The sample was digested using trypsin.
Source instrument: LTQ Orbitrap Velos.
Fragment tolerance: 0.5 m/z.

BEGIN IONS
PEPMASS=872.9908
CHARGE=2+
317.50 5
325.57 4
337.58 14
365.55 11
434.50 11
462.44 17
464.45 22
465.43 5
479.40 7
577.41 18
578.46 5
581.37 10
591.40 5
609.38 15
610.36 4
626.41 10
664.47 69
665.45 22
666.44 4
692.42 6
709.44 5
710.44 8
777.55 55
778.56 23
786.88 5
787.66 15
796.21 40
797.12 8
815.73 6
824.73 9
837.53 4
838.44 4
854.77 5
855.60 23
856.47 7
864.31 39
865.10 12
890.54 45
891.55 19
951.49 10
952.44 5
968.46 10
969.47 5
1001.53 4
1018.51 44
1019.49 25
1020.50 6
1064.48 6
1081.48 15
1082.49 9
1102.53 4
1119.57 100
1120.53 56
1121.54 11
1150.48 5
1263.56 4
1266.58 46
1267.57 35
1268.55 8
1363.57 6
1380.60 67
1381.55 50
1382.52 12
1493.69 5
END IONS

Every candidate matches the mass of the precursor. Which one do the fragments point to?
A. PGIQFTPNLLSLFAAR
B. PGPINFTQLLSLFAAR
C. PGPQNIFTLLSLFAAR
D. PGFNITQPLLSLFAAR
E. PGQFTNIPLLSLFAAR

Answer: B, PGPINFTQLLSLFAAR. Matched b and y ions by option: 11 for A, 19 for B, 13 for C, 12 for D and 11 for E.

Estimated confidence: near certain, 99%
Peak annotations:
- b5-NH3, 462.44
- y4, 464.45
- y4 13C, 465.43
- b5, 479.40
- y5, 577.41
- y5 13C, 578.46
- b6-NH3, 609.38
- b6-NH3 13C, 610.36
- b6, 626.41
- y6, 664.47
- y6 13C, 665.45
- b7-H2O, 709.44
- b7-NH3, 710.44
- y7, 777.55
- y7 13C, 778.56
- y14++, 796.21
- y15++, 824.73
- b8-H2O, 837.53
- b8-NH3, 838.44
- b8, 855.60
- b8 13C, 856.47
- precursor-H2O++, 864.31
- y8, 890.54
- y8 13C, 891.55
- b9-NH3, 951.49
- b9-NH3 13C, 952.44
- b9, 968.46
- b9 13C, 969.47
- y9-NH3, 1001.53
- y9, 1018.51
- y9 13C, 1019.49
- b10-NH3, 1064.48
- b10, 1081.48
- b10 13C, 1082.49
- y10-NH3, 1102.53
- y10, 1119.57
- y10 13C, 1120.53
- b11-H2O, 1150.48
- b12-H2O, 1263.56
- y11, 1266.58
- y11 13C, 1267.57
- y12, 1380.60
- y12 13C, 1381.55
- y13, 1493.69